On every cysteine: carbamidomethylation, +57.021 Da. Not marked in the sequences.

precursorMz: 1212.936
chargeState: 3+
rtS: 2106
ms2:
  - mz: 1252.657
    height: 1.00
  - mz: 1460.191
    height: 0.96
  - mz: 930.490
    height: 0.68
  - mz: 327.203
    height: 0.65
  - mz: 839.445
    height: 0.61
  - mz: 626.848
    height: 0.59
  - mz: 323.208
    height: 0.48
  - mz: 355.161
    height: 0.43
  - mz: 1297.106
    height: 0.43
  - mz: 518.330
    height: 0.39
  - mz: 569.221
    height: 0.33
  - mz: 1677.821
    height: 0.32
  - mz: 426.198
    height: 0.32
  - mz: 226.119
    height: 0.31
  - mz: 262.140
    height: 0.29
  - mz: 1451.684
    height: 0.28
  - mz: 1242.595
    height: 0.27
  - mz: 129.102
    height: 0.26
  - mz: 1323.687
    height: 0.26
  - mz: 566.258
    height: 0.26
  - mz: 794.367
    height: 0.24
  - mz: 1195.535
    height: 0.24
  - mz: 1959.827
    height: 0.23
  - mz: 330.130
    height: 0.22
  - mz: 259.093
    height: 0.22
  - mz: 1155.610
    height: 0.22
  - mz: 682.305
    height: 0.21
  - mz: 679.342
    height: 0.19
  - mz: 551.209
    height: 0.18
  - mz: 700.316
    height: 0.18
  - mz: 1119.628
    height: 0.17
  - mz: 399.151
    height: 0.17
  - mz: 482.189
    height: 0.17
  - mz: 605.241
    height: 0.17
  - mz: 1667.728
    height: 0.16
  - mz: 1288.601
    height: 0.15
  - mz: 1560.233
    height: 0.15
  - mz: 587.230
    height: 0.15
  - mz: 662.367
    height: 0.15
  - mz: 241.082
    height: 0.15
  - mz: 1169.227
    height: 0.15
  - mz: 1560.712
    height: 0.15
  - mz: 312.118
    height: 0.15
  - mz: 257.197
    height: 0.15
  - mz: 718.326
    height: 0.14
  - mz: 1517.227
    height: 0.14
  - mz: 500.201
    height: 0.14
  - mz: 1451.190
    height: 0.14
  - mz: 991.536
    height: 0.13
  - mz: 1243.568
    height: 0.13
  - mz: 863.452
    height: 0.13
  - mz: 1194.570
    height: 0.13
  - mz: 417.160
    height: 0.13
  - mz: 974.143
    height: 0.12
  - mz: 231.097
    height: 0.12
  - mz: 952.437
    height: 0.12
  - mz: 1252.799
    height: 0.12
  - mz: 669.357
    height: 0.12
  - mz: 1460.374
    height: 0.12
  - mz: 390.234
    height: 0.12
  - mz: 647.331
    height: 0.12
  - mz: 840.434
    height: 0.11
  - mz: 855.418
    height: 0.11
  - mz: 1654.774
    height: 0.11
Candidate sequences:
* EEASTSLPTKPTQGASSASEPQEAPPKPAEDKKKD (90%)
Molecular formula: C153H250N42O60
Monoisotopic mass: 3635.7802 Da
From protein: Putative lipid scramblase CLPTM1 (CLPTM1, O96005)
Residues: 635-669
Organism: Homo sapiens
Measured neutral mass: 3635.786 Da
Order not shown by the fragments: T5-S6, P8-E20, P21-E23, P25-K27, P28-D31, K34-D35
Fragment assignments:
mz,ion
231.10,a2+
241.08,b2-H2O+
259.09,b2+
262.14,y2+
312.12,b3-H2O+
323.21,int. PPK
327.20,int. PTK
330.13,b3+
355.16,int. EPQ
390.23,y3+
399.15,b4-H2O+
417.16,b4+
426.20,int. PQEA
500.20,b5-H2O+
518.33,y4+
587.23,b6-H2O+
605.24,b6+
626.85,y11++
662.37,y12++
669.36,int. PAEDKK
700.32,b7-H2O+
718.33,b7+
839.45,y15++
930.49,y8+
1560.23,b31++

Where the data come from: The specimen is from Homo sapiens. Sample conditions: clinical group: histologically normal; time: fetal; material: liver; extract: basic reversed-phase peptide fractionation; method: basic reversed-phase fractionation, LTQ Orbitrap Elite; fraction: 05. Tandem mass spectra were obtained by HCD.